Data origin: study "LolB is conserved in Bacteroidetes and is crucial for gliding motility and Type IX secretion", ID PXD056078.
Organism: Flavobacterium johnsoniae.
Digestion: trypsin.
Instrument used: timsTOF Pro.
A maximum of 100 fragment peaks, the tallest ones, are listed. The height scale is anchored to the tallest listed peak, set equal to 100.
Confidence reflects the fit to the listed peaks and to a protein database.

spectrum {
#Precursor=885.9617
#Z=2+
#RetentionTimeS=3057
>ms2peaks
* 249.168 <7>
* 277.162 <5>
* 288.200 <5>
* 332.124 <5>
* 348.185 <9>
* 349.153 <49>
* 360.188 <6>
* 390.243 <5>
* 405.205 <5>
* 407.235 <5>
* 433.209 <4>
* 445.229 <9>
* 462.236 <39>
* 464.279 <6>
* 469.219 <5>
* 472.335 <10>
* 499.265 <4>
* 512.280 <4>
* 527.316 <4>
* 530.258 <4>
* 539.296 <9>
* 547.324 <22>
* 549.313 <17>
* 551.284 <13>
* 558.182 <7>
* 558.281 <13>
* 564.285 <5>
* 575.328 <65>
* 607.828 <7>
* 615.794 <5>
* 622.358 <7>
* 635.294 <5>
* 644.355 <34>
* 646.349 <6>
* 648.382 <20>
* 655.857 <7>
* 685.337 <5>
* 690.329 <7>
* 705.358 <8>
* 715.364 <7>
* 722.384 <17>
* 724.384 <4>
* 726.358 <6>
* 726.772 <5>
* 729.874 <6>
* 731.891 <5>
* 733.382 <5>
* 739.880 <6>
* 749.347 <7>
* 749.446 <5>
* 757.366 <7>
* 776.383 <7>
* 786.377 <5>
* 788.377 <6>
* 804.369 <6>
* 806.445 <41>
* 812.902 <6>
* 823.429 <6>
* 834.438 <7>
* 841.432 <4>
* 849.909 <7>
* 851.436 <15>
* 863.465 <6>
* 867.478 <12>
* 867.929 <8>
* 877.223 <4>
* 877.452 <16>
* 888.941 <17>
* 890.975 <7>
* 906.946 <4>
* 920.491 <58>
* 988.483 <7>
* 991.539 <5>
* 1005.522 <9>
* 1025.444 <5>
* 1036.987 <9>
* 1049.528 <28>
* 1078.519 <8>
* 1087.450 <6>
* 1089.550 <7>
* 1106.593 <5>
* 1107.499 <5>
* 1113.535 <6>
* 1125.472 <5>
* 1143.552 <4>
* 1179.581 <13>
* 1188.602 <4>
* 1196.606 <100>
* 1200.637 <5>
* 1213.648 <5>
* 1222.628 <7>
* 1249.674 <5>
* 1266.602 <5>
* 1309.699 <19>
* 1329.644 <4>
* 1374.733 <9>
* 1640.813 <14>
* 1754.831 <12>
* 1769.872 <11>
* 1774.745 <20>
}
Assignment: GQYLIFENGTVFNIR (near certain, 99%)
Modifications: none; Molecular formula: C82H123N21O23; Calculated monoisotopic mass: 1769.9101 Da; Precursor mass error: -0.7 ppm; Bond coverage: 9 of 14; Precursor neutral mass: 1769.909 Da
Explained peaks: y(10)+ 1196.606 | b(5)+ 575.328 | y(8)+ 920.491 | b(3)+ 349.153 | y(7)+ 806.445 | b(4)+ 462.236 | y(9)+ 1049.528 | a(5)+ 547.324 | y(5)+ 648.382 | y(11)+ 1309.699 | y(4)+ 549.313 | b(6)+ 722.384 | p-NH3++ 877.452 | b(7)+ 851.436 | y(10)-NH3+ 1179.581 | b(6)-NH3+ 705.358 | b(11)+ 1222.628 | a(7)+ 823.429 | y(11)-H2O++ 646.349 | y(2)+ 288.200 | b(3)-NH3+ 332.124